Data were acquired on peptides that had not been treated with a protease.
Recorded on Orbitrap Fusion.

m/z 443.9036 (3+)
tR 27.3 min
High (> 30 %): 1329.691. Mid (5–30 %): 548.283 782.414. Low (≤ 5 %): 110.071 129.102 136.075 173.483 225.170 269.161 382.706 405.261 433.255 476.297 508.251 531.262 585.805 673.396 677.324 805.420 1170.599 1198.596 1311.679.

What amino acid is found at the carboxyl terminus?
Leucine or isoleucine (L/I)

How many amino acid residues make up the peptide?
Its length is 10 residues.

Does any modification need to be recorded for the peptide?
No.

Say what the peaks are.
269.16 y2 +HI, 782.41 y6, 433.26 b3 +RLY, 548.28 b4 +D, 677.32 b5 +E, 805.42 b6 +K, 1198.60 b9 +QQH, 508.25 y4-17, 382.71 y6-18^2, 405.26 a3, 1170.60 a9, 1329.69 p, 110.07 imm. H, 136.08 imm. Y

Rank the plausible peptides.
- RLYDEKQQHI | 99%

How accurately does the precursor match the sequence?
By calculation the m/z is 443.9018, which means an error of +4.0 ppm.